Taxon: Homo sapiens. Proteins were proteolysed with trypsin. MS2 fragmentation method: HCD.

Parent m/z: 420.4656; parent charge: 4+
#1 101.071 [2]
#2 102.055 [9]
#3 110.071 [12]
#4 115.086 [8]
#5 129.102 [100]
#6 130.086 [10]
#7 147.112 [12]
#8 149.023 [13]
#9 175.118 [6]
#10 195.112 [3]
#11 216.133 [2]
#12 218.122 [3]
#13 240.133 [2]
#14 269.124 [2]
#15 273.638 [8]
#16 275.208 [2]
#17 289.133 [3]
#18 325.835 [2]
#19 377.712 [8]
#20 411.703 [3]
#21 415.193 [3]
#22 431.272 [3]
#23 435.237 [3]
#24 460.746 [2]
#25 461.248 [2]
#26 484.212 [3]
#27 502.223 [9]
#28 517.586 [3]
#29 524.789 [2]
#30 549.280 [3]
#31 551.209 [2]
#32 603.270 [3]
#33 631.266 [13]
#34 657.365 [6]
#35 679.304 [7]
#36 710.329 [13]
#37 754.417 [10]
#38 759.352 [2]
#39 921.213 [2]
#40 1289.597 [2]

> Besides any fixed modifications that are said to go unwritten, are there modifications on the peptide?
Yes, it is modified: carbamidomethylation on C11.

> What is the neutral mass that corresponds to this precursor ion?
Mass (neutral) 1677.833 Da, computed as (m/z − 1.00728) × 4.

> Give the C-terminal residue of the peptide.
Lysine (K)

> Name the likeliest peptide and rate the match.
1) ERESEKLKDEC[+57.0215]KK - 99%

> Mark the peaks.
{"147.112": "y1", "275.208": "y2", "435.237": "y3", "218.122": "y3(2+)", "679.304": "y5", "460.746": "y7(2+)", "524.789": "y8(2+)", "415.193": "b3", "502.223": "b4", "631.266": "b5", "129.102": "y1-18", "130.086": "y1-17", "273.638": "y4-18(2+)", "269.124": "b2-17", "484.212": "b4-18", "549.280": "b9-18(2+)", "102.055": "a1", "603.270": "a5", "461.248": "y7(2+) M+1"}

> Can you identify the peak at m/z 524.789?
m/z 524.789 is assigned as y8(2+), that is, the last 8 residues (KLKDECKK), charge 2+.

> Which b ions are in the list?
b3, b4 and b5.